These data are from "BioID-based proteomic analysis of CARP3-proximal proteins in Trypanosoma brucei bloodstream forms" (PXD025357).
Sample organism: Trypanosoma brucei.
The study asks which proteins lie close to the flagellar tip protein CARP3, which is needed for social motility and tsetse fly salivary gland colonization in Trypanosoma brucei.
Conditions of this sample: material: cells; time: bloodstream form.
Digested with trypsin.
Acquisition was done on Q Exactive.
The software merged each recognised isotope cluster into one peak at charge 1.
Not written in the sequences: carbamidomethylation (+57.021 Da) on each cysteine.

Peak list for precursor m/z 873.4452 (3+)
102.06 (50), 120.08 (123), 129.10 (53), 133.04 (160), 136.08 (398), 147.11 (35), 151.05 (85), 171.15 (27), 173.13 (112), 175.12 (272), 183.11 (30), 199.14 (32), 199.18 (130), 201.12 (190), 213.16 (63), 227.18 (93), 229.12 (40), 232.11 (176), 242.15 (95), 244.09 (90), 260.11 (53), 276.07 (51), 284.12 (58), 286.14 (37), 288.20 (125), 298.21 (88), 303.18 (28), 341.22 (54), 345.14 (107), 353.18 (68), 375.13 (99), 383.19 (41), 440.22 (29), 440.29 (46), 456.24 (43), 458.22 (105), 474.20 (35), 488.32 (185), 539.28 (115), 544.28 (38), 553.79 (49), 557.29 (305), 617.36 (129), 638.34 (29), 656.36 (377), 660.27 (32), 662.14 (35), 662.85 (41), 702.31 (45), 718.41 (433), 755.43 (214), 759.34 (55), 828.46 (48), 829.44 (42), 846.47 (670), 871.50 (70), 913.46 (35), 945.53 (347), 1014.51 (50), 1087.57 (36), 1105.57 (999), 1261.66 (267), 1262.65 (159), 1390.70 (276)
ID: VTDGALVVVDCVEGVCVQTETVLR
P(correct): 99%
Alternative assignments: none close
Modifications: only the fixed ones; Calculated monoisotopic mass: 2617.3091 Da; Precursor error: +1.8 ppm; Intensity explained: 78%; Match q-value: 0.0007; From protein: Elongation factor 2 (Tb10.70.2650, Q38BE4); Species: Trypanosoma brucei; Order not shown by the fragments: V1-T2, D3-L6, V9-V12, G14-V15, T21-V22
Marked peaks: imm E at 102.06, imm C(cam) at 133.04, int. VV-CO at 171.15, a2 at 173.13, y1 at 175.12, b2-H2O at 183.11, int. VV at 199.14, b2 at 201.12, int. LV at 213.16, int. VE at 229.12, int. CV-CO at 232.11, int. GAL at 242.15, int. DGA at 244.09, int. CV at 260.11, int. DC at 276.07, int. VEG at 286.14, y2 at 288.20, int. VVV at 298.21, int. GALV at 341.22, int. TDGA at 345.14, int. VDC at 375.13, int. VQTE at 458.22, int. VVDC at 474.20, y4 at 488.32, b6-H2O at 539.28, y9-H2O^2 at 544.28, b6 at 557.29, y5 at 617.36, b7 at 656.36, y6 at 718.41, b8 at 755.43, y7-H2O at 828.46, y7-NH3 at 829.44, y7 at 846.47, y8 at 945.53, y9 at 1105.57, y11 at 1261.66, y12 at 1390.70